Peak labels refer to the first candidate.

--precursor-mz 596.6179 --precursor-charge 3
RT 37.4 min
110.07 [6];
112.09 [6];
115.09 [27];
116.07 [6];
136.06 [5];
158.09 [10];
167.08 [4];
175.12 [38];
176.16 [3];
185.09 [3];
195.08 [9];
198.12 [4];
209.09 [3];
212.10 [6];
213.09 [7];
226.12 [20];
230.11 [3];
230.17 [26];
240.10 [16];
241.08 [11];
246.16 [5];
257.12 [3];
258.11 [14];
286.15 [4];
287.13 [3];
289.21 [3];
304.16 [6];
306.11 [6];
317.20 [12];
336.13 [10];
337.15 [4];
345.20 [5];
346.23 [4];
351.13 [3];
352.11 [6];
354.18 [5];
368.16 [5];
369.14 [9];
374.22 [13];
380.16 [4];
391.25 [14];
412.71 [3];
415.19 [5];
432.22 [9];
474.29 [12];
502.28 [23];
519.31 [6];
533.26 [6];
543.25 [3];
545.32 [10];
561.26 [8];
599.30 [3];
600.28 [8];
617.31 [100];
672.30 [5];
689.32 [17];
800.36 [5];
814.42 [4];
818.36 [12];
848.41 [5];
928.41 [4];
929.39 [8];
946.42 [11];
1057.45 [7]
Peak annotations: 175.12 -> y_1, 304.16 -> y_2, 432.22 -> y_3, 561.26 -> y_4, 689.32 -> y_5, 818.36 -> y_6, 946.42 -> y_7, 317.20 -> b_1, 374.22 -> b_2, 502.28 -> b_3, 617.31 -> b_4, 158.09 -> y_1-NH3, 286.15 -> y_2-H2O, 287.13 -> y_2-NH3, 415.19 -> y_3-NH3, 543.25 -> y_4-H2O, 672.30 -> y_5-NH3, 800.36 -> y_6-H2O, 928.41 -> y_7-H2O, 929.39 -> y_7-NH3, 1057.45 -> y_8-NH3, 599.30 -> b_4-H2O, 600.28 -> b_4-NH3, 289.21 -> a_1, 346.23 -> a_2, 474.29 -> a_3, 185.09 -> DP-CO internal, 198.12 -> PQ-CO internal, 213.09 -> DP internal, 226.12 -> PQ internal, 230.11 -> QE-CO internal, 240.10 -> QE-H2O internal, 257.12 -> QQ internal, 258.11 -> QE internal, 354.18 -> PQQ internal, 112.09 -> Imm-R-NH3, 230.17 -> intact tag
Proposed sequence: [+229.1629]-SGQDPQQEQEQER 0.99
Calculated mass: 1786.8285 Da | Error: +1.9 ppm | Share of listed intensity explained: 70% | Bond coverage: 11 of 12 | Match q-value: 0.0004 | Protein: Tether containing UBX domain for GLUT4 (ASPSCR1, Q9BZE9) | Organism: Homo sapiens | Measured neutral mass: 1786.832 Da | Order taken from the database: P5-Q6

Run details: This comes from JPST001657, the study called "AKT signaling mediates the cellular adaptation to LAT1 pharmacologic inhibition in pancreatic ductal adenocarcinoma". The sample was sourced from Homo sapiens. The sample: strain: MIA PaCa-2; material: cells. Peptides were produced with trypsin as the protease. Acquisition was done on Q Exactive.